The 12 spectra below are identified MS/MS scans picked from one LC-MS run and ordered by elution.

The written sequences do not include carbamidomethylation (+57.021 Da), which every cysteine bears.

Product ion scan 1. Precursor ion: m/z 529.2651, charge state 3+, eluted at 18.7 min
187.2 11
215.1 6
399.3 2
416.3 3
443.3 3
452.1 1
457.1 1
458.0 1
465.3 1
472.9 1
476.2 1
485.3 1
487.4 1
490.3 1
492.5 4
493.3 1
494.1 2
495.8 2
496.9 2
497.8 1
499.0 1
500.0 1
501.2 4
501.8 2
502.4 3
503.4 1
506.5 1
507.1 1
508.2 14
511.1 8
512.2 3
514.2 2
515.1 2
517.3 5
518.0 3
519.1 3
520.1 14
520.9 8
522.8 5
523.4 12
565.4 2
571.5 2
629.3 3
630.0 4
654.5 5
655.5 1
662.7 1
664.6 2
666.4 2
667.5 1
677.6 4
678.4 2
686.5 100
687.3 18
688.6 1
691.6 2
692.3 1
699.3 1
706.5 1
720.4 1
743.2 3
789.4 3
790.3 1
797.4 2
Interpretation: TLNKQGM[Oxidation]MM[Oxidation]SIATK
Posterior probability: 0.85
Alternatives: TLNKQGM[Oxidation]M[Oxidation]MSIATK (prob. 0.10)
The fragments leave the site open.
Peak labels (best match):
187.2  a2
215.1  b2
399.3  y7++
523.4  parent-H2O+++
565.4  y10++
629.3  y11++
686.5  y12++
789.4  b7
790.3  b7 M+1
797.4  y7

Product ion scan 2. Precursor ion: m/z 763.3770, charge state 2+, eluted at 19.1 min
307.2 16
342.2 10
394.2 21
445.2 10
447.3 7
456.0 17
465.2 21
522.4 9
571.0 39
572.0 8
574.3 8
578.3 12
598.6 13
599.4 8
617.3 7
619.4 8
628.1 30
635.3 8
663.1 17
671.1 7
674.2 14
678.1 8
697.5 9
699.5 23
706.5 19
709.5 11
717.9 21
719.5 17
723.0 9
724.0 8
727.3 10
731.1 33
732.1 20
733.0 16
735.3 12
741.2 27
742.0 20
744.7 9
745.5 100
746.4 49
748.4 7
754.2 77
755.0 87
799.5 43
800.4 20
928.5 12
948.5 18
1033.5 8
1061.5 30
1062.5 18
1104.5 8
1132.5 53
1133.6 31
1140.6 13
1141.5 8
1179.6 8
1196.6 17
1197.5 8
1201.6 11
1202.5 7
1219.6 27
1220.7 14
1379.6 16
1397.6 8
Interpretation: NSGAPRTTYLASCK
Posterior probability: 0.99
Alternatives: none found
Peak labels:
307.2  y2
394.2  y3
447.3  y4-H2O
465.2  y4
578.3  y5
663.1  y12++
706.5  y13++
741.2  y6
754.2  parent-H2O++
948.5  b9
1033.5  a10
1061.5  b10
1062.5  b10 M+1
1104.5  a11
1132.5  b11
1133.6  b11 M+1
1179.6  y10-NH3
1196.6  y10
1197.5  y10 M+1
1201.6  b12-H2O
1219.6  b12
1220.7  b12 M+1
1379.6  b13

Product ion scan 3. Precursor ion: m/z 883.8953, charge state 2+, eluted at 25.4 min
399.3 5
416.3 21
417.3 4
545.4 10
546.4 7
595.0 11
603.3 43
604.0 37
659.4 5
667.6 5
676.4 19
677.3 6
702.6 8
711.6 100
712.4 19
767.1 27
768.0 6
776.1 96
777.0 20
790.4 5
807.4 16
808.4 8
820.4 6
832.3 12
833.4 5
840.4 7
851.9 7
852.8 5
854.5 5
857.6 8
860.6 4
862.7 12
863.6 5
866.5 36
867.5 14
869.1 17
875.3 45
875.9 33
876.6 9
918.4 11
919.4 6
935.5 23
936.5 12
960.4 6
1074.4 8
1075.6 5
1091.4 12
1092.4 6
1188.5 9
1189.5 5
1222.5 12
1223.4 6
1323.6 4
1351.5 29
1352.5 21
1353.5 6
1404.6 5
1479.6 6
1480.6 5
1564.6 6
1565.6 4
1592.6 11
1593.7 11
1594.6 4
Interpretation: SEESENRQMMEQLR
Posterior probability: 0.99
Alternatives: none found
Peak labels:
399.3  y3-NH3
416.3  y3
417.3  y3 M+1
545.4  y4
603.3  y9++
676.4  y5
677.3  y5 M+1
711.6  y11++
767.1  y12-H2O++
776.1  y12++
790.4  y6-NH3
807.4  y6
808.4  y6 M+1
832.3  b7
833.4  b7 M+1
840.4  y13++
875.3  parent-H2O++
918.4  y7-NH3
919.4  y7-NH3 M+1
935.5  y7
936.5  y7 M+1
960.4  b8
1091.4  b9
1092.4  b9 M+1
1188.5  y9-NH3
1189.5  y9-NH3 M+1
1222.5  b10
1223.4  b10 M+1
1323.6  a11
1351.5  b11
1352.5  b11 M+1
1404.6  y11-NH3
1479.6  b12
1480.6  b12 M+1
1564.6  a13
1592.6  b13
1593.7  b13 M+1

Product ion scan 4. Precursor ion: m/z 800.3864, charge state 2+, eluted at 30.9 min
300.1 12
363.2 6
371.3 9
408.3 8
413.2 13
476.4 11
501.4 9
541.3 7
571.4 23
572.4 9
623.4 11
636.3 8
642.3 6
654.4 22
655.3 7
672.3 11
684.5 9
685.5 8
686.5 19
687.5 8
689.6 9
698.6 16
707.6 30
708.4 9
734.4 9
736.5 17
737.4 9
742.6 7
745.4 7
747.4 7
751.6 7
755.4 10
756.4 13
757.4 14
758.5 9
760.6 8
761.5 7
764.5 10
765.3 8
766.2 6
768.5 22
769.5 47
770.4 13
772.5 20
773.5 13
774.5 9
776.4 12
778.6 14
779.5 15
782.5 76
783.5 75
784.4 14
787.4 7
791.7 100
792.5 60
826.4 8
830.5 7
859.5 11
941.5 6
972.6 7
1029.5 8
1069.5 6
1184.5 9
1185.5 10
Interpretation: VSTQDQQEIYNFK
Posterior probability: 0.99
Alternatives: none found
Peak labels:
408.3  y3
571.4  y4
572.4  y4 M+1
642.3  b6-NH3
684.5  y5
707.6  y11++
769.5  b7-H2O
770.4  b7-H2O M+1
787.4  b7
791.7  parent-H2O++
941.5  y7
1029.5  b9
1069.5  y8
1184.5  y9

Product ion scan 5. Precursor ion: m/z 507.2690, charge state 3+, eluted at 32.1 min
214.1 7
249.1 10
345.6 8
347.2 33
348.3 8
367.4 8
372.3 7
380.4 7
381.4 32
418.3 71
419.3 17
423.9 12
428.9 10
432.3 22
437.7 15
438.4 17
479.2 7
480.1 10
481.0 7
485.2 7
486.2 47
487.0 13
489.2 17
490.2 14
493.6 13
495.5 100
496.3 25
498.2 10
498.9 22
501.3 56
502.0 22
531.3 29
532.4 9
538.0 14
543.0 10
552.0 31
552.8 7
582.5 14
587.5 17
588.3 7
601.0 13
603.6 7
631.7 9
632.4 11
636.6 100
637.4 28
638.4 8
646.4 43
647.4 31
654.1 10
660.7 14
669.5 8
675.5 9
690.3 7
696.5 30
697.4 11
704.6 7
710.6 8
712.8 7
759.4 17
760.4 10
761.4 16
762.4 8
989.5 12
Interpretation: TM[Oxidation]ADRVALDLATAR
Posterior probability: 0.99
Alternatives: none found
Peak labels:
249.1  b2
347.2  y3
380.4  y7++
381.4  b7++
418.3  y4
419.3  y4 M+1
428.9  b8-H2O++
437.7  b8++
486.2  b9-H2O++
495.5  b9++
501.3  parent-H2O+++
531.3  y5
532.4  y5 M+1
543.0  b10-H2O++
552.0  b10++
587.5  b11++
601.0  y11++
636.6  y12++
646.4  y6
690.3  b6
759.4  y7
760.4  y7 M+1
761.4  b7
762.4  b7 M+1
989.5  b9

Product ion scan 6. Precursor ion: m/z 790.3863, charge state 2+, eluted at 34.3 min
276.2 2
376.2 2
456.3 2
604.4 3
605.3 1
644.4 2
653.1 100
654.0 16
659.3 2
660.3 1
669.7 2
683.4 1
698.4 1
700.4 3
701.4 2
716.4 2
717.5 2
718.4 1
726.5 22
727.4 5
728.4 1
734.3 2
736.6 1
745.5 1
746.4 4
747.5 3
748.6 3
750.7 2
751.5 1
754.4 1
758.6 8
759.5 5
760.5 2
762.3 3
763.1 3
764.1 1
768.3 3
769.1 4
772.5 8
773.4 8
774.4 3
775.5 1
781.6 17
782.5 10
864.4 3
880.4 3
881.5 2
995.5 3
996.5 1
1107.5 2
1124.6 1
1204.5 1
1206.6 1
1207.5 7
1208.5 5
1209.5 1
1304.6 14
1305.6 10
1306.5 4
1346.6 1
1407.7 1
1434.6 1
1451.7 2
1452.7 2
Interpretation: KFPPDDEFVEAASK
Posterior probability: 0.99
Alternatives: none found
Peak labels:
376.2  y4
653.1  y12++
700.4  b6
701.4  b6 M+1
726.5  y13++
734.3  y7-NH3
781.6  parent-H2O++
880.4  y8
881.5  y8 M+1
995.5  y9
996.5  y9 M+1
1207.5  y11
1208.5  y11 M+1
1304.6  y12
1305.6  y12 M+1

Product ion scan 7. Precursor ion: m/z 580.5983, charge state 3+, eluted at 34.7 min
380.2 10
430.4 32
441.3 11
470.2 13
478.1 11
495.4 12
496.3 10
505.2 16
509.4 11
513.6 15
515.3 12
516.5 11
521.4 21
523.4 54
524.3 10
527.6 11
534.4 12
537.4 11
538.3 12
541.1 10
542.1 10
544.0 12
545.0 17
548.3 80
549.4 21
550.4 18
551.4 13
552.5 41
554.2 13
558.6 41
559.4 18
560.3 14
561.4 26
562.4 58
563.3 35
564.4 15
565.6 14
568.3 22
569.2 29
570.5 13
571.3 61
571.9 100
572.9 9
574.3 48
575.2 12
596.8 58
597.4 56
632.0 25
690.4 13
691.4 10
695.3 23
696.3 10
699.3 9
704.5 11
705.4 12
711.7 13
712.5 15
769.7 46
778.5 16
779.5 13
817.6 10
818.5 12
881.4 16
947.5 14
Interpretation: NRYPPACWFPSCGK
Posterior probability: 0.90
Alternatives: none found
Peak labels:
430.4  b7++
441.3  y7++
521.4  y8++
523.4  b8++
548.3  y5
549.4  y5 M+1
596.8  b9++
695.3  y6
696.3  y6 M+1
699.3  b6
881.4  y7

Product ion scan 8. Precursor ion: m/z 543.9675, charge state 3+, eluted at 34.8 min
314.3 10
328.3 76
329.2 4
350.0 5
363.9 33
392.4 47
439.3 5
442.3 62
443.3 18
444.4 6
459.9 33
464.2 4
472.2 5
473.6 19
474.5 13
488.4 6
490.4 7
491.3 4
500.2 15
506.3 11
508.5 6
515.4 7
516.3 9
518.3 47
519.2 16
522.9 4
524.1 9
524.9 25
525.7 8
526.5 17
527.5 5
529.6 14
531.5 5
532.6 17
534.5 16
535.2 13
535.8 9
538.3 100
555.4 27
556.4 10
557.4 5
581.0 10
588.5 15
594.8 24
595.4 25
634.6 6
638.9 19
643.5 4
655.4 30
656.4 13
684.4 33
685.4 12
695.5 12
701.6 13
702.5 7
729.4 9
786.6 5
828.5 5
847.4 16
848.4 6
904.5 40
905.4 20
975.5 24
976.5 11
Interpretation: RTFLHAGYELPGIR
Posterior probability: 0.99
Alternatives: none found
Peak labels:
328.3  b5++
363.9  b6++
392.4  b7++
442.3  y4
443.3  y4 M+1
473.6  b8++
488.4  y9++
500.2  b4-H2O
518.3  b4
519.2  b4 M+1
555.4  y5
556.4  y5 M+1
594.8  b10++
643.5  b11++
655.4  b5
656.4  b5 M+1
684.4  y6
685.4  y6 M+1
847.4  y7
848.4  y7 M+1
904.5  y8
905.4  y8 M+1
975.5  y9
976.5  y9 M+1

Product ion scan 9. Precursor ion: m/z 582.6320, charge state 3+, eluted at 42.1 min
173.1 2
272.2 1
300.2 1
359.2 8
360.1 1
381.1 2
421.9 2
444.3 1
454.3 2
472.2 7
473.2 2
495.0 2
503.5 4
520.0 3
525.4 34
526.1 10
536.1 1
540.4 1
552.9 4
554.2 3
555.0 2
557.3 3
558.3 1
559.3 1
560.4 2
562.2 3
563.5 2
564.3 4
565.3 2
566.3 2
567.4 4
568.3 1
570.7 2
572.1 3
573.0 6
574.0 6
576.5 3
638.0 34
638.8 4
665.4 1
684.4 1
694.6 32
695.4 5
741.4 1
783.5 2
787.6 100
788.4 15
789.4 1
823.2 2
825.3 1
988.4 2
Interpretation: TAWILGVYCRTYSR
Posterior probability: 0.99
Alternatives: none found
Peak labels:
173.1  b2
359.2  b3
360.1  b3 M+1
454.3  b4-H2O
472.2  b4
473.2  b4 M+1
503.5  y7++
525.4  y12+++
526.1  y4
552.9  y8++
557.3  a5
567.4  b5-H2O
568.3  b5-H2O M+1
638.0  y10++
694.6  y11++
787.6  y12++

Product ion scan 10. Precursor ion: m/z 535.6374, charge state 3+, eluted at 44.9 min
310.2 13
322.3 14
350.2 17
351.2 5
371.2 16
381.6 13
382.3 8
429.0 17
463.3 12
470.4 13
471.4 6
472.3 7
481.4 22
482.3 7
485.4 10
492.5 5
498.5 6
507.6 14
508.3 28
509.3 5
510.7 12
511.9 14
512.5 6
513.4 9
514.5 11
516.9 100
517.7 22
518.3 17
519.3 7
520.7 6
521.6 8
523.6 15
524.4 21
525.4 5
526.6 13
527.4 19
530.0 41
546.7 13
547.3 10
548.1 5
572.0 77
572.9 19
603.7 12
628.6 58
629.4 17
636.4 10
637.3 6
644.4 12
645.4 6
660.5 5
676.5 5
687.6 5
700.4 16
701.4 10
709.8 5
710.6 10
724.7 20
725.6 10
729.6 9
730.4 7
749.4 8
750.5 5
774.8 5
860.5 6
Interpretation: GPLPLSPDSPATLLAR
Posterior probability: 0.90
Alternatives: none found
Peak labels:
481.4  b10++
516.9  b11++
520.7  y10++
530.0  parent-H2O+++
547.3  b6-H2O
644.4  y6
645.4  y6 M+1

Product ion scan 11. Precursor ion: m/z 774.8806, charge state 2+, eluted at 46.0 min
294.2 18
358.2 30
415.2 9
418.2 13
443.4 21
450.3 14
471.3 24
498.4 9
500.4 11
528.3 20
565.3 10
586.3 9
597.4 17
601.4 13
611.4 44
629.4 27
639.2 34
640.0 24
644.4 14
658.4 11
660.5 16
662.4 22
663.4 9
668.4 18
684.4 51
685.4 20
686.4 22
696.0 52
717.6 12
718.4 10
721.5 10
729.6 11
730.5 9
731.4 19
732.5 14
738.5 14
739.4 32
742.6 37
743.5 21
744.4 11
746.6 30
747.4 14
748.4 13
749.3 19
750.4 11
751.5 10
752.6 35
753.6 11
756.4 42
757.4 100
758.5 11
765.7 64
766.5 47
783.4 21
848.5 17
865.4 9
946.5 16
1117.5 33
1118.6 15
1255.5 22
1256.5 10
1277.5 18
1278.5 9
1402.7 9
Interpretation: SALCGNYVSFGVFK
Posterior probability: 0.99
Alternatives: none found
Peak labels:
294.2  y2
450.3  y4
471.3  b5-H2O
586.3  b6-NH3
597.4  y5
639.2  y11++
684.4  y6
685.4  y6 M+1
696.0  y12++
731.4  y13++
749.3  b7-NH3
750.4  b7-NH3 M+1
765.7  parent-H2O++
783.4  y7
865.4  b8
946.5  y8
1117.5  y10
1118.6  y10 M+1
1255.5  b12
1256.5  b12 M+1
1277.5  y11
1278.5  y11 M+1
1402.7  b13

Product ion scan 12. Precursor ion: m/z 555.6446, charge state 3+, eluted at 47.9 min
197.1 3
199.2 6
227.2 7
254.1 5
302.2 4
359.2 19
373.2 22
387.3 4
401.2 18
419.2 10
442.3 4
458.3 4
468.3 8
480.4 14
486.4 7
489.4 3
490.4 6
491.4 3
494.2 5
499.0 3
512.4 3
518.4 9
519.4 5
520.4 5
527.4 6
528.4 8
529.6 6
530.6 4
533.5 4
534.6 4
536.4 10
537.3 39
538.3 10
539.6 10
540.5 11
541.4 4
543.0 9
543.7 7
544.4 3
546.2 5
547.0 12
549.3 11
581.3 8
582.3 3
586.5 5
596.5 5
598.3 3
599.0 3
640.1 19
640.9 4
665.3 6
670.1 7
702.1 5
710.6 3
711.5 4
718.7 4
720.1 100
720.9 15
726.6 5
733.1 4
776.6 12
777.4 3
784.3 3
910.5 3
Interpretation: ILCSLVERISGYVR
Posterior probability: 0.99
Alternatives: none found
Peak labels:
199.2  a2
227.2  b2
359.2  a3
387.3  b3
419.2  y3-H2O
480.4  y12+++
486.4  b8++
490.4  y8++
494.2  y4
518.4  y13+++
539.6  y9++
543.0  b9++
581.3  y5
582.3  y5 M+1
586.5  b10++
596.5  y10++
640.1  y11++
720.1  y12++
776.6  y13++

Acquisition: Recorded for this sample: run type: standard; material: synthetic tryptic peptide pool. The peptide ions were fragmented by CID; the mass spectrometer was Orbitrap Fusion ETD. The fragment scans are low resolution (about ±0.5 m/z). The sample consists of synthetic peptides.